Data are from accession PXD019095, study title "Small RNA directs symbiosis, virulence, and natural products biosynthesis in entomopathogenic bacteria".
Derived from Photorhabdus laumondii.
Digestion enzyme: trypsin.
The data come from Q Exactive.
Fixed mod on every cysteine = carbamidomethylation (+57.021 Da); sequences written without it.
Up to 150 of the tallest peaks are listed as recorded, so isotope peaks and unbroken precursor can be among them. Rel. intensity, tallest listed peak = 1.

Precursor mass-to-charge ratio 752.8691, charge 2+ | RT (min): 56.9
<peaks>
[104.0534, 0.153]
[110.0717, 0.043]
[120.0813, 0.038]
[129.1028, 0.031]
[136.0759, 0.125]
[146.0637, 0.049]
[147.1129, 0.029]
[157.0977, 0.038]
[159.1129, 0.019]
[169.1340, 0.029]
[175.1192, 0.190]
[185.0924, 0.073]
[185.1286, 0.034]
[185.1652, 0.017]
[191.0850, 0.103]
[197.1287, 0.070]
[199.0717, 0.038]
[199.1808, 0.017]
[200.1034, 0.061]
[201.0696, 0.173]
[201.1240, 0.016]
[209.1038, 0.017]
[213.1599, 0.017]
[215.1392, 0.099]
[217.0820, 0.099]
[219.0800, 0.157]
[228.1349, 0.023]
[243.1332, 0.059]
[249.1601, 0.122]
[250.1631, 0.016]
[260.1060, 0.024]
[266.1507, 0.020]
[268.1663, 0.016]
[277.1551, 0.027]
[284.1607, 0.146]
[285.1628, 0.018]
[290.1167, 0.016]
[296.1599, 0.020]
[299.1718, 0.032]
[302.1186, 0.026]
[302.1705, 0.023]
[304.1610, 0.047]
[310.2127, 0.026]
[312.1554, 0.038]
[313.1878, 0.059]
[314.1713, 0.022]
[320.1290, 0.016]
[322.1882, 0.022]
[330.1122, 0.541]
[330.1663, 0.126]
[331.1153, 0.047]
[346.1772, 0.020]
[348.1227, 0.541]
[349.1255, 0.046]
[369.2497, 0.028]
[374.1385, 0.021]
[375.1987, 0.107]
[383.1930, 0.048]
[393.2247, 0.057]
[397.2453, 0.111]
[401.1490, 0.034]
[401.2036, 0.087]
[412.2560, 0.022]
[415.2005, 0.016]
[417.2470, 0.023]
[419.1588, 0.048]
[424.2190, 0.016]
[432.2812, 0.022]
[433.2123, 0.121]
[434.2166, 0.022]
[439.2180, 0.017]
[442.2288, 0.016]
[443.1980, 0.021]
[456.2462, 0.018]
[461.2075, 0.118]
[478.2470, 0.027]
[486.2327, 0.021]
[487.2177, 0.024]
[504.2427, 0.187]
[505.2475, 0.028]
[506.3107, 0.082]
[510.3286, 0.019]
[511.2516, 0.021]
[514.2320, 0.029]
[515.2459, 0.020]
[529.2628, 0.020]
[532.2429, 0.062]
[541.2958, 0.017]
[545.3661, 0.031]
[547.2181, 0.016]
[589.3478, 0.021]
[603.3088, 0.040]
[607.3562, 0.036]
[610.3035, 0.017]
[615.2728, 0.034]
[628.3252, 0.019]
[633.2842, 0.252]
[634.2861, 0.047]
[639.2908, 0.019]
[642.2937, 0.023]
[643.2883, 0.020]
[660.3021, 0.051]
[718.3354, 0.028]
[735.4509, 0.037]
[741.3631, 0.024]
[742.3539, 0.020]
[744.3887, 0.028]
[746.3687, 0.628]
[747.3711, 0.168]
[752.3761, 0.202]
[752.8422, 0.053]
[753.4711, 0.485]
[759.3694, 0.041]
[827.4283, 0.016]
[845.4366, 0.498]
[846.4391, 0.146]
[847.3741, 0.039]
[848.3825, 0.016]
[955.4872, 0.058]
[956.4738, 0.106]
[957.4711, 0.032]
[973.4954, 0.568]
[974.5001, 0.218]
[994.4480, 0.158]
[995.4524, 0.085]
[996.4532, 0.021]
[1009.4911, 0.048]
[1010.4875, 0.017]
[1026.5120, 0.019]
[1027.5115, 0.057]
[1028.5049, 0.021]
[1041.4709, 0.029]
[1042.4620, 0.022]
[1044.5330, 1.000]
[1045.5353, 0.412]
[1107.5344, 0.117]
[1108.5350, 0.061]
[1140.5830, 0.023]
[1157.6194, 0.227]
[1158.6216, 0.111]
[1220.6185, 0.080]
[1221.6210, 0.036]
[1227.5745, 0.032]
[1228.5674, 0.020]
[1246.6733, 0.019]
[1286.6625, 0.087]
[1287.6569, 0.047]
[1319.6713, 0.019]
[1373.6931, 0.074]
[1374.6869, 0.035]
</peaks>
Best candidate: MSEIAQVLEEAER
Confidence: 99%
Not ruled out: -
Chemical formula: C62H105N17O24S
Theoretical neutral mass: 1503.7239 Da
Explained intensity: 70%
Cleavages seen: 12 of 12
Peak assignments:
104.0534: Imm-M
175.1192: y1
185.1286: int IA
185.1652: int VL-CO
191.0850: a2
199.0717: int SE-H2O
200.1034: int AQ
201.0696: b2-H2O
213.1599: int VL
215.1392: int EI-CO
217.0820: int SE
219.0800: b2
228.1349: int QV
243.1332: int EI
296.1599: int EIA-H2O
299.1718: int AQV
304.1610: y2
312.1554: int SEI-H2O
313.1878: int IAQ
314.1713: int EIA
320.1290: a3
330.1122: b3-H2O
330.1663: int SEI
331.1153: b3-H2O M+1
348.1227: b3
349.1255: b3 M+1
375.1987: y3
401.2036: int SEIA
412.2560: int IAQV
433.2123: a4
434.2166: a4 M+1
442.2288: int EIAQ
443.1980: b4-H2O
461.2075: b4
478.2470: y8-H2O 2+
486.2327: y4-H2O
487.2177: y4-NH3
504.2427: y4
505.2475: y4 M+1
514.2320: b5-H2O
532.2429: b5
615.2728: y5-H2O
633.2842: y5
634.2861: y5 M+1
642.2937: b6-H2O
660.3021: b6
741.3631: b7-H2O
742.3539: b7-H2O M+1
746.3687: y6
747.3711: y6 M+1
759.3694: b7
827.4283: y7-H2O
845.4366: y7
846.4391: y7 M+1
955.4872: y8-H2O
956.4738: y8-NH3
957.4711: y8-NH3 M+1
973.4954: y8
974.5001: y8 M+1
1027.5115: y9-NH3
1028.5049: y9-NH3 M+1
1044.5330: y9
1045.5353: y9 M+1
1140.5830: y10-NH3
1157.6194: y10
1158.6216: y10 M+1
1286.6625: y11
1287.6569: y11 M+1
1373.6931: y12
1374.6869: y12 M+1
Probably mixed in: SPVLIFEDADIER (2+, m/z 752.39): b2 185.0924, b3 284.1607, b4 397.2453, y3 417.2470, b5 510.3286, y5 603.3088, y6 718.3354, y7 847.3741, y8 994.4480, y9 1107.5344, y10 1220.6185, y11 1319.6713